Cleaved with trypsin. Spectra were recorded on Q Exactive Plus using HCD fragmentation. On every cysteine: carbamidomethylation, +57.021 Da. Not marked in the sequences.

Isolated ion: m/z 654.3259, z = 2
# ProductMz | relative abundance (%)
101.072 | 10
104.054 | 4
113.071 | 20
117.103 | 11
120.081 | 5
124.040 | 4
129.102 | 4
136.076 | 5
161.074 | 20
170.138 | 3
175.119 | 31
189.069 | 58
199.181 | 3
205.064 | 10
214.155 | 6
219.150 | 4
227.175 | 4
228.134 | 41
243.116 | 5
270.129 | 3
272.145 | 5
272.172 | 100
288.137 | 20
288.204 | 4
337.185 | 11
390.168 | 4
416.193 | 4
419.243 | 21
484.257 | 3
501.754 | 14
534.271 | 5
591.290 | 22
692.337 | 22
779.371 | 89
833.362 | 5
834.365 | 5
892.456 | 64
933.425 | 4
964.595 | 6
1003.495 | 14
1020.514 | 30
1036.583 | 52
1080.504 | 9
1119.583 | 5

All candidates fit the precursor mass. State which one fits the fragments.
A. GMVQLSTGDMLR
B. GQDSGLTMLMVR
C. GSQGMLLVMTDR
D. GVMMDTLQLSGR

Chosen: A (GMVQLSTGDMLR). b and y ions matched in the spectrum: 13 for A, 1 for B, 1 for C and 3 for D.

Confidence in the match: almost certain
Peaks accounted for: 175.119 is y1+, 288.204 is y2+, 419.243 is y3+, 534.271 is y4+, 591.290 is y5+, 692.337 is y6+, 779.371 is y7+, 892.456 is y8+, 1020.514 is y9+, 1119.583 is y10+, 189.069 is b2+, 288.137 is b3+, 416.193 is b4+, 1003.495 is y9-NH3+, 501.754 is y9-H2O++, 270.129 is b3-H2O+, 161.074 is a2+, 228.134 is int. VQ, 101.072 is immonium Q, 104.054 is immonium M